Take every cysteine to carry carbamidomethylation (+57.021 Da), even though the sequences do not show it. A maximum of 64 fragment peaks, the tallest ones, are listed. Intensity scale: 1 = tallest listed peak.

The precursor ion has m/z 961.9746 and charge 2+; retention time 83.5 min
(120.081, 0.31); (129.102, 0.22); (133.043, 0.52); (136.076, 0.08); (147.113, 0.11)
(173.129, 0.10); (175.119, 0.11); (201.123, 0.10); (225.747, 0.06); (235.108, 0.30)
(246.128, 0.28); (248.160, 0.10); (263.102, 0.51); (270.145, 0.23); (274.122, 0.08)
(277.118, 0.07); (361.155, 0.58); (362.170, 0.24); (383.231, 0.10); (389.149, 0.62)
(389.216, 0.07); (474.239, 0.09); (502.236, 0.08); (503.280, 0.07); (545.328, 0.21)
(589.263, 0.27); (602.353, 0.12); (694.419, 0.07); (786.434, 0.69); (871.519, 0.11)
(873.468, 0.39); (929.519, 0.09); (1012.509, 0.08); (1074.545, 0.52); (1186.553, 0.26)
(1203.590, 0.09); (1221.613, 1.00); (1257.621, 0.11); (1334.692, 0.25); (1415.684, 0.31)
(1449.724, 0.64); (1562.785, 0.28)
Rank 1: SLCIDIFNSSPSGPSITK
Assignment confidence: 90%
PTMs: only the fixed ones
Chemical formula: C83H135N21O29S
Backbone bonds with an ion: 12 of 17
Source protein: tRNA-binding domain-containing protein (LOC101248684, A0A3Q7GR57)
Position in protein: 38-55
Taxon: Solanum lycopersicum
Marked peaks: Imm-F (120.081) | y1-H2O (129.102) | Imm-C(cam) (133.043) | y1 (147.113) | a2 (173.129) | b2 (201.123) | internal LC-CO (246.128) | y2 (248.160) | internal LC (274.122) | b3 (361.155) | internal CID (389.149) | b4 (474.239) | internal LCID (502.236) | y5 (545.328) | b5 (589.263) | y6 (602.353) | y8 (786.434) | y9 (873.468) | y11 (1074.545) | y12-H2O (1203.590) | y12 (1221.613) | y13 (1334.692) | y14 (1449.724)
Looks chimeric with: DFVFGTASSAYQFEGAVK/2 at m/z 962.45, with b2 (263.102) | b3 (362.170) | y5 (503.280) | y9 (1012.509) | y14 (1415.684)

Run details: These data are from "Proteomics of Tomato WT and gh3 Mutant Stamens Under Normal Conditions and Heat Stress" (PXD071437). The sample is from Solanum lycopersicum. Sample conditions: strain: Micro-Tom; material: stamens from 10 mm floral buds. Enzyme used for proteolysis: trypsin. The mass spectrometer used for acquisition was Q Exactive.